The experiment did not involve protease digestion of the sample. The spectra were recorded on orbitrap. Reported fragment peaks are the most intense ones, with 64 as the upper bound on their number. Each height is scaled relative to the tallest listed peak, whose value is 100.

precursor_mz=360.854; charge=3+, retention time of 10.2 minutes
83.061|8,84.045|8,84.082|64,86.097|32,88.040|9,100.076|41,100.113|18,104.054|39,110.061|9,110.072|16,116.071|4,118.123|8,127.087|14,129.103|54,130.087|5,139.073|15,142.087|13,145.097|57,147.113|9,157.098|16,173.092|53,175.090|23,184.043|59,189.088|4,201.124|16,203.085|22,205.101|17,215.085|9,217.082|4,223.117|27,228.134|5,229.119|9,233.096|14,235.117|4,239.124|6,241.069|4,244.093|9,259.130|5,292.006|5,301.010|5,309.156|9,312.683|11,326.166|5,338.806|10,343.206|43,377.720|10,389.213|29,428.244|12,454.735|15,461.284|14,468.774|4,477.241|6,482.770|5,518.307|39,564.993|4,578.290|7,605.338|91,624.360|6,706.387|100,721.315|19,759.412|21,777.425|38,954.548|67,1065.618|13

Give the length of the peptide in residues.
Number of residues: 11.

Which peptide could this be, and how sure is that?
{"ATMATSGSARK": "99%"}

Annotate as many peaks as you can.
imm(K-17) at 84.082, imm(M) at 104.054, y(1)-18 at 129.103, y(1)-17 at 130.087, a(2) at 145.097, y(1) at 147.113, b(2) at 173.092, y(8)^2 at 389.213, y(9)^2 at 454.735, y(4) at 461.284, y(5) at 518.307, y(6) at 605.338, y(7) at 706.387, y(8)-18 at 759.412, y(8) at 777.425

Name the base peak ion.
At m/z 706.387: y(7), corresponding to the last 7 residues (TSGSARK), charge 1+.

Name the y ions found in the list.
y1, y4, y5, y6, y7, y8 and y9.

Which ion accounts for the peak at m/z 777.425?
You are looking at y(8) at m/z 777.425, which corresponds to the last 8 residues (ATSGSARK), charge 1+.

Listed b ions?
b2.